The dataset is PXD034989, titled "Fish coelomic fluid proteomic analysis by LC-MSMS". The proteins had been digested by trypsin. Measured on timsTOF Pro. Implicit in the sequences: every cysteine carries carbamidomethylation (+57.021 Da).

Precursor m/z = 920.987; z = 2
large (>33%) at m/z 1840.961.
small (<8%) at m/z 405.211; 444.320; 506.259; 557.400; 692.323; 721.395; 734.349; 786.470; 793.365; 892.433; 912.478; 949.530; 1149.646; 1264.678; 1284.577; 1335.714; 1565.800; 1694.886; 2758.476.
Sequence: FKETADTVYNDIALLK, probability 0.99
Modified residues: none
Molecular formula: C84H133N19O27
Theoretical neutral mass: 1839.9618 Da
Intensity explained: 95%
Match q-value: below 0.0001
Precursor neutral mass: 1839.959 Da
Order taken from the database: F1-K2, N10-D11, A13-K16
Marked peaks:
  444.32 y4
  557.40 y5
  786.47 y7
  949.53 y8
  1149.65 y10
  1264.68 y11
  1335.71 y12
  1565.80 y14
  405.21 b3
  506.26 b4
  692.32 b6
  793.37 b7
  892.43 b8
  1284.58 b11
  912.48 prec-NH3²⁺
  1840.96 prec